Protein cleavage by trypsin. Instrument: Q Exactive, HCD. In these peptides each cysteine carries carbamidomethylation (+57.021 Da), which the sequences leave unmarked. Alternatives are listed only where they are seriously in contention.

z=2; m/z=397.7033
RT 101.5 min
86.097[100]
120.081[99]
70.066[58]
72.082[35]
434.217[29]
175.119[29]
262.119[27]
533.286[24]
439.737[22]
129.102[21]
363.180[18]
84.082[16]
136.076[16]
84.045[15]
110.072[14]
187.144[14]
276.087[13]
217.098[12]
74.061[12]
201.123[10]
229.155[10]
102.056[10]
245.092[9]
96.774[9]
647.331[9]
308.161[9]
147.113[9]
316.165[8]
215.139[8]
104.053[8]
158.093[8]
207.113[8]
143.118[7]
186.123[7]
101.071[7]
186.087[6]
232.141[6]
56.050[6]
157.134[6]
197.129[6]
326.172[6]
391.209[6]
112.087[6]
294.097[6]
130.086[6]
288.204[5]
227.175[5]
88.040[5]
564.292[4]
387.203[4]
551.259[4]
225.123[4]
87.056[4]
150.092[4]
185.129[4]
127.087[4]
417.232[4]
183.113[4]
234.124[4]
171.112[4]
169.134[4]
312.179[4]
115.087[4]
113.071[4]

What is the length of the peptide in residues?
7 residues in total.

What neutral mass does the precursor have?
From (m/z − 1.00728) × 2 we get 793.392 Da.

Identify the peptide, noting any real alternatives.
FNVAMGR [near certain, 99%]

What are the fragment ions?
72.082 (Imm-V), 87.056 (Imm-N), 104.053 (Imm-M), 112.087 (Imm-R-NH3), 120.081 (Imm-F), 158.093 (y(1)-NH3), 175.119 (y(1)), 232.141 (y(2)), 234.124 (a(2)), 245.092 (b(2)-NH3), 262.119 (b(2)), 363.180 (y(3)), 434.217 (y(4)), 533.286 (y(5)), 647.331 (y(6))

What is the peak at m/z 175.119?
The peak at m/z 175.119 is y(1): the last residue (R), charge 1+.

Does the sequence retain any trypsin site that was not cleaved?
None.

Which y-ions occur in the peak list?
y1, y2, y3, y4, y5 and y6.

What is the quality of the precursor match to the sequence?
Computed m/z 397.7025, giving +2.0 ppm error.